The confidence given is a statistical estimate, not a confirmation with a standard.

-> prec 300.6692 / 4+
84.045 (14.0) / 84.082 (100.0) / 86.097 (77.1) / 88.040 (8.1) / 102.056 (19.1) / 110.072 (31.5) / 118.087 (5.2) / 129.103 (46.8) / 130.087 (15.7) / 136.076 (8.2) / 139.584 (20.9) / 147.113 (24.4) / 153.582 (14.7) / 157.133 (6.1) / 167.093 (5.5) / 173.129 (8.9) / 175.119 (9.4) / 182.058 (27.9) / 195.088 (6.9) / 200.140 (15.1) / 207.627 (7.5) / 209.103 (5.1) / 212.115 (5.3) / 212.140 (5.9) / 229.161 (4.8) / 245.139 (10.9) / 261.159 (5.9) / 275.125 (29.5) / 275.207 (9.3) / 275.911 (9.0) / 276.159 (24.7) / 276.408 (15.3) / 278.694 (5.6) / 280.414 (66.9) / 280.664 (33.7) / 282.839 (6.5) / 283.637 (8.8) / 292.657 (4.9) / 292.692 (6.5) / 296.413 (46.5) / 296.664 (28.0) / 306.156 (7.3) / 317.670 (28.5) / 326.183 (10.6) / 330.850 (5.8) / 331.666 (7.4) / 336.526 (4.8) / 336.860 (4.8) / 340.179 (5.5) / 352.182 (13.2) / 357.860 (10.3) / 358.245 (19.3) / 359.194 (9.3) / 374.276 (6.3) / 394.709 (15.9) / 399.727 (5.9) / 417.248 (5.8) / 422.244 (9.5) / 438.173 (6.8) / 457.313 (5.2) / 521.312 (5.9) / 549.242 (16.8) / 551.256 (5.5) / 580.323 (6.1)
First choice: KGHENIVM(ox)KK
Certainty: 99%
Modified residues: oxidation on M8 | Molecular formula: C51H90N16O15S | Calculated monoisotopic mass: 1198.6492 Da | Intensity explained: 56% | Bond coverage: 6 of 9 | Source protein: Sister chromatid cohesion protein PDS5 (PDS5, Q04264) | Location: 1248-1257 | Taxon: Saccharomyces cerevisiae | Neutral mass: 1198.648 Da | Residues the ladder does not order: G2-N5
Marked peaks: Imm-E-H2O (84.045), Imm-K-NH3 (84.082), Imm-L/I (86.097), Imm-E (102.056), Imm-H (110.072), y1-H2O+ (129.103), y1-NH3+ (130.087), y1+ (147.113), b3-NH3++ (153.582), y5+++ (212.140), y4-CH4SO++ (229.161), y4++ (261.159), b5-NH3++ (275.125), y2+ (275.207), b5++ (283.637), precursor-NH3++++ (296.413), precursor-NH3++++ 13C (296.664), b3-NH3+ (306.156), b6-NH3++ (331.666), b6++ (340.179), y9+++ (357.860), y3-CH4SO+ (358.245), y3+ (422.244), GHEN internal (438.173), y4-CH4SO+ (457.313), y4+ (521.312), b5-NH3+ (549.242)

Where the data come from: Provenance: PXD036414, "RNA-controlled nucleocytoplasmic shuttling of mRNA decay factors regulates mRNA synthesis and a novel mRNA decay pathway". Species of origin: Saccharomyces cerevisiae. Recorded for this sample: treatment: anti-FLAG pull-down (bait Xrn1-FLAG); extract: SDS-PAGE in-gel tryptic digest. Enzyme: trypsin. Fragmentation was carried out by HCD, with Q Exactive as the instrument.